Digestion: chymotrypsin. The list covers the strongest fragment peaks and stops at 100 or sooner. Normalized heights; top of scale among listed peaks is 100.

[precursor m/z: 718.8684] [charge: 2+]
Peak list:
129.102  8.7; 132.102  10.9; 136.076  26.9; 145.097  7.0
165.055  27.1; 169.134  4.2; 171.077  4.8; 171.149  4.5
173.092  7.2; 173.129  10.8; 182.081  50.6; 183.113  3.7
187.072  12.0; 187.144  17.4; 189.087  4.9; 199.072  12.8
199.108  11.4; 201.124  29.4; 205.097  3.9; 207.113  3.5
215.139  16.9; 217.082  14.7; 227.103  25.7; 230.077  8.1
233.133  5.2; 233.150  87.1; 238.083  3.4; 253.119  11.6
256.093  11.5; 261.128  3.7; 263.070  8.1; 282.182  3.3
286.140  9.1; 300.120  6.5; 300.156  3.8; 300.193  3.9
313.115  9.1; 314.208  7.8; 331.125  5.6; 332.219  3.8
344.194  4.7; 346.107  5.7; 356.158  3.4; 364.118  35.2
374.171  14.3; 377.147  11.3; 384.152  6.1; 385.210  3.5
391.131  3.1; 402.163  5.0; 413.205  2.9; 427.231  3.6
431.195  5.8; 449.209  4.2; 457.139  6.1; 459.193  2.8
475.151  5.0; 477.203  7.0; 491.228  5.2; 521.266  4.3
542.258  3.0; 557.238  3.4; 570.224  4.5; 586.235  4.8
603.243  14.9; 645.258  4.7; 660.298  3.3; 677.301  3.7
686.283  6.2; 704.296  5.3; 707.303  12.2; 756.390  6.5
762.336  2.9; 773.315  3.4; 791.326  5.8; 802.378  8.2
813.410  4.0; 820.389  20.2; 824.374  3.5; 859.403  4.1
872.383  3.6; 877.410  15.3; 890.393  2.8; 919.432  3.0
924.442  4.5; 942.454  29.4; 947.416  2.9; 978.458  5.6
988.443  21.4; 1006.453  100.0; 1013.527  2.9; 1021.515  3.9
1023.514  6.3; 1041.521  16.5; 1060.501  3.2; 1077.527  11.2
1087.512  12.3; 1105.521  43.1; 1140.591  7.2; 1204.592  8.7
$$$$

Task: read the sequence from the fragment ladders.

Given a precursor m/z of 718.8684 and a charge of 2+, the neutral mass equals 1435.722 Da.

From the C-terminus, the y series, with water plus one proton (19.018) as its origin:
y1 132.102: +113.084 = L/I
y2 233.150: +101.048 = T
y3 332.219: +99.069 = V
From the last y ion to the intact peptide (MH+): 1104.51 = a stretch of undetermined residues

Series: b; read from: N-terminus; start: a proton (1.007):
b(n) 344.194: +343.187 = a stretch of undetermined residues
b(n) 491.228: +147.034 = M(+15.99)
b(n) 707.303: +216.075 = a gap, perhaps D + T, or E + S
b(n) 820.389: +113.086 = L/I
b(n) 877.410: +57.021 = G
b(n) 1006.453: +129.043 = E
b(n) 1105.521: +99.068 = V
b(n) 1204.592: +99.071 = V
From the last b ion up to MH+ less water: 214.13 = a gap, perhaps L/I + T

Together the steps give <343.187>M[Oxidation]<216.075>LGEVVTL, with each open stretch written as its mass. L is written for L/I.

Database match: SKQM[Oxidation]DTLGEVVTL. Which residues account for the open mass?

343.187 Da is SKQ, whose residues add up to 343.186.
216.075 Da is DT, whose residues add up to 216.075.
Its calculated mass is 1435.723 Da, and the precursor gives 1435.722.

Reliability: firm
Fragment ions:
132.102,y1
199.108,b2-NH3
215.139,y2-H2O
233.150,y2
282.182,internal VVT-H2O
286.140,internal GEV
300.156,internal LGE
300.193,internal VVT
314.208,y3-H2O
332.219,y3
344.194,b3
346.107,internal M[Oxidation]DT-H2O
364.118,internal M[Oxidation]DT
385.210,internal GEVV
391.131,internal QM[Oxidation]D
427.231,b4-CH4SO
477.203,internal M[Oxidation]DTL
491.228,b4
542.258,b5-CH4SO
707.303,b6
756.390,b7-CH4SO
802.378,b7-H2O
813.410,b8-CH4SO
820.389,b7
859.403,b8-H2O
877.410,b8
942.454,b9-CH4SO
978.458,a9
988.443,b9-H2O
1006.453,b9
1041.521,b10-CH4SO
1077.527,a10
1087.512,b10-H2O
1105.521,b10
1140.591,b11-CH4SO
1204.592,b11